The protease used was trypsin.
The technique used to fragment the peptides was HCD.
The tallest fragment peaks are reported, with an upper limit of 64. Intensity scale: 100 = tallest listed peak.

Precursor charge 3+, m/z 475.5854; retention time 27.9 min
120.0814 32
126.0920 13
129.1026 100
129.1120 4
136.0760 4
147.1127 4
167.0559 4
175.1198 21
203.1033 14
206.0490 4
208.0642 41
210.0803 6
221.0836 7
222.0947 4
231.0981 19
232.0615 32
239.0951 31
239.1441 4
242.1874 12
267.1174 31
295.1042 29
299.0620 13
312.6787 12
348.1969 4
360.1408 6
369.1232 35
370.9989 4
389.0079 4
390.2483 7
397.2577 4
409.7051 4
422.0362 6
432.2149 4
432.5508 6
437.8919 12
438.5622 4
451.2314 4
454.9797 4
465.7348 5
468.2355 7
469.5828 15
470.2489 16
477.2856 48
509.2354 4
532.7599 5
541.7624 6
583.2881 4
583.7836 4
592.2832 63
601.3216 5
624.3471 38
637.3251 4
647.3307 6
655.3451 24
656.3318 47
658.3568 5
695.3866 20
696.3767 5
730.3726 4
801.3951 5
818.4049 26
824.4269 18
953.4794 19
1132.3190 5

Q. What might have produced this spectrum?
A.
* IKTEEEAFSSKR [0.99]

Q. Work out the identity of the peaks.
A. immonium F at 120.0814; y1 at 175.1198; int(TE-CO) at 203.1033; int(TE) at 231.0981; y4 2+ at 239.1441; b2 at 242.1874; y5 2+ at 312.6787; y6 2+ at 348.1969; int(TEE) at 360.1408; y3 at 390.2483; y11 3+ at 437.8919; b8-H2O 2+ at 465.7348; y8-H2O 2+ at 468.2355; precursor-H2O 3+ at 469.5828; y4 at 477.2856; y9-H2O 2+ at 532.7599; y9 2+ at 541.7624; y10-H2O 2+ at 583.2881; y10 2+ at 592.2832; b5 at 601.3216; y5 at 624.3471; y11-H2O 2+ at 647.3307; y11 2+ at 656.3318; y6 at 695.3866; b6 at 730.3726; b7 at 801.3951; y7 at 824.4269; y8 at 953.4794